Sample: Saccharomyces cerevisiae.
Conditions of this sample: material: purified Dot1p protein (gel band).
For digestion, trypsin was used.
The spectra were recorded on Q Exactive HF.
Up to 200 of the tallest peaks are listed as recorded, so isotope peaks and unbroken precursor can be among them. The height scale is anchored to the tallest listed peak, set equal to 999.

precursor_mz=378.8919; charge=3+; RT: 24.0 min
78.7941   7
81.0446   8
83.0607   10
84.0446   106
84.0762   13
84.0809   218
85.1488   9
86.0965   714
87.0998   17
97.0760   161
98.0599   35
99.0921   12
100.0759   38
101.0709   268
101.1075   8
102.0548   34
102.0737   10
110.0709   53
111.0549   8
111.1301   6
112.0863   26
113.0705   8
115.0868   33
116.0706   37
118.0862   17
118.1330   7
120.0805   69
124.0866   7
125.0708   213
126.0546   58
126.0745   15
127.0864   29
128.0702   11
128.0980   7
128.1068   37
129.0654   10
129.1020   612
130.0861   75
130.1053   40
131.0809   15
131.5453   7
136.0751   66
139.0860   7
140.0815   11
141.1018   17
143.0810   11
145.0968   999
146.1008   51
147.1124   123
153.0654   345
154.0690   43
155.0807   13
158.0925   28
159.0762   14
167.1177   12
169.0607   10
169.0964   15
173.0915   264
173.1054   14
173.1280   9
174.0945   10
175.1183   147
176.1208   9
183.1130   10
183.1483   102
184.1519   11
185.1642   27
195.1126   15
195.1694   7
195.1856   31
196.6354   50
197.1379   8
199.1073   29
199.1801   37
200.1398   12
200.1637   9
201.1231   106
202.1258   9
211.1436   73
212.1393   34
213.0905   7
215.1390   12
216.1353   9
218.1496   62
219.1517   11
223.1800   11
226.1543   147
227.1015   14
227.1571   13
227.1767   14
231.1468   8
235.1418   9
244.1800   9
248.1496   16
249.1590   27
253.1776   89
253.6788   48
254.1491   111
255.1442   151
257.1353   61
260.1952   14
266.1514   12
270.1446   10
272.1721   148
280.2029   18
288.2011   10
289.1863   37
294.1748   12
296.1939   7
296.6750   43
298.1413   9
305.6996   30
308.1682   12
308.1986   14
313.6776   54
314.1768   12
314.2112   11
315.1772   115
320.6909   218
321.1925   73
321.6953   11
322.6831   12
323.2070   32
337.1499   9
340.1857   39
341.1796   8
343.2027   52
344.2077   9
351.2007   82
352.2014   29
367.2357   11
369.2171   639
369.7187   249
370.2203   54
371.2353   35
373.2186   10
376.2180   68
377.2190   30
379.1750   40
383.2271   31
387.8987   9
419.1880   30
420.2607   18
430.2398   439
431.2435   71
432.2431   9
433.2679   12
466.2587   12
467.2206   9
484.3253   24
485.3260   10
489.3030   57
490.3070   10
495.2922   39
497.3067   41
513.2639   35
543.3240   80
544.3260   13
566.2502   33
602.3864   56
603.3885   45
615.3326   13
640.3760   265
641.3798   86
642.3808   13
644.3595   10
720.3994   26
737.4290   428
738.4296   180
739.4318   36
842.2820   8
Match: TAPKPPISAPR
Match confidence: 99%
Alternative assignments: none
Error: -1.6 ppm; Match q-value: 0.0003; Protein match: Serine/threonine-protein kinase CLA4 (CLA4, P48562); Organism: Saccharomyces cerevisiae; Precursor neutral mass: 1133.654 Da; Residues whose order the peaks leave open: T1-A2, S8-A9
Fragment matches: y1 (175.1183); y2 (272.1721); y4 (430.2398); y5 (543.3240); y6 (640.3760); y6^2+ (320.6909); y7 (737.4290); y7^2+ (369.2171); y8^2+ (433.2679); b2 (173.0915); b3 (270.1446); b5 (495.2922); b5^2+ (248.1496); b6^2+ (296.6750); y1-NH3 (158.0925); y2-NH3 (255.1442); y7-NH3 (720.3994); b2-H2O (155.0807); a2 (145.0968); parent-NH3^3+ (373.2186); internal SA-CO (131.0809); internal AP-CO (141.1018); internal SA (159.0762); internal PP-CO (167.1177); internal AP (169.0964); internal IS-CO (173.1280); internal IS-H2O (183.1130); internal PI-CO (183.1483); internal PP (195.1126); internal IS (201.1231); internal PI (211.1436); internal PK (226.1543); internal PPI (308.1986); internal PKP (323.2070); internal PKPP (420.2607); Imm-K-NH3 (84.0809); Imm-L/I (86.0965); Imm-K (101.1075); Imm-R-NH3 (112.0863); Imm-L/I isotope (87.0998); a2 isotope (146.1008); b2 isotope (174.0945); y1 isotope (176.1208); internal PI-CO isotope (184.1519); internal IS isotope (202.1258); internal PK isotope (227.1571); y6^2+ isotope (321.1925); y6^2+ 2nd isotope (321.6953); y7^2+ isotope (369.7187); y7^2+ 2nd isotope (370.2203); y4 isotope (431.2435); y4 2nd isotope (432.2431); y5 isotope (544.3260); y6 isotope (641.3798); y6 2nd isotope (642.3808); y7 isotope (738.4296); y7 2nd isotope (739.4318)